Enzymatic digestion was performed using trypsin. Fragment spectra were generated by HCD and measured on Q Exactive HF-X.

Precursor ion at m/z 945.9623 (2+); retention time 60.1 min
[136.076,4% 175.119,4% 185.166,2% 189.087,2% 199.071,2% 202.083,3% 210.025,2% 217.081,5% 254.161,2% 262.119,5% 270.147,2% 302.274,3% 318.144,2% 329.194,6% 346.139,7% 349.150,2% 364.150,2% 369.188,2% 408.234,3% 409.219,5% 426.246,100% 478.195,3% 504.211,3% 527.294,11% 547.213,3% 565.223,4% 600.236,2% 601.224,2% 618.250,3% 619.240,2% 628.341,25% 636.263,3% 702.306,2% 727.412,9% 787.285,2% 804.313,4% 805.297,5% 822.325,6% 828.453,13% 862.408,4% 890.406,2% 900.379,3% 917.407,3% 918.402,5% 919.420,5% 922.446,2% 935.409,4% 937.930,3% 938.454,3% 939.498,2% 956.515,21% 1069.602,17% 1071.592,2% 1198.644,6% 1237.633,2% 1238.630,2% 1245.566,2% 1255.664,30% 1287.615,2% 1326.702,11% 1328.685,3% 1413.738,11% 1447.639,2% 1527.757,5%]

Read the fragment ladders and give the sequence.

The uncharged mass of the precursor at m/z 945.9623 (2+) is 1889.910 Da.

Stepping through the y ions from the C-terminus, beginning from water plus a proton (19.018):
y1 175.119: +156.101 = R
y3 329.194: +154.075 = perhaps G + P (order unknown)
y4 426.246: +97.052 = P
y5 527.294: +101.048 = T
y6 628.341: +101.047 = T
y7 727.412: +99.071 = V
y8 828.453: +101.041 = T
y9 956.515: +128.062 = Q
y10 1069.602: +113.087 = L/I
y11 1198.644: +129.042 = E
y12 1255.664: +57.020 = G
y13 1326.702: +71.038 = A
y14 1413.738: +87.036 = S
From the final y ion to the whole peptide (MH+): 477.18 = a gap (residues unknown)

b ladder, read from the N-terminal end, beginning with a proton (1.007):
b2 217.081: +216.074 = perhaps D + T, or E + S (order unknown)
b3 364.150: +147.069 = F
b4 478.195: +114.045 = N
b5 565.223: +87.028 = S
b6 636.263: +71.040 = A
b ion 822.325: +186.062 = perhaps W, or A + D, or E + G (order unknown)
b ion 935.409: +113.084 = L/I

Partial sequence: (216.074 Da)FNSAGELQTVTTP(154.075 Da)R. Read L as L or I.

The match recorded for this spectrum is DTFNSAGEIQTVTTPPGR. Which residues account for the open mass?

216.074 Da is DT, whose residues add up to 216.075.
154.075 Da is PG, whose residues add up to 154.074.
Peptide mass: 1889.912 Da (calculated).

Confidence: 0.99
Assignments: y1 = 175.119, a2 = 189.087, b2-H2O = 199.071, int. NS = 202.083, b2 = 217.081, int. FN = 262.119, y3 = 329.194, b3-H2O = 346.139, int. FNS = 349.150, b3 = 364.150, y4-H2O = 408.234, y4-NH3 = 409.219, y4 = 426.246, b4 = 478.195, y5 = 527.294, b5-H2O = 547.213, b5 = 565.223, b6-H2O = 618.250, b6-NH3 = 619.240, y6 = 628.341, b6 = 636.263, y7 = 727.412, b8-H2O = 804.313, b8-NH3 = 805.297, b8 = 822.325, y8 = 828.453, b9-H2O = 917.407, b9 = 935.409, y9-NH3 = 939.498, y9 = 956.515, y10 = 1069.602, y11 = 1198.644, y12-NH3 = 1238.630, b12-H2O = 1245.566, y12 = 1255.664, y13 = 1326.702, y14 = 1413.738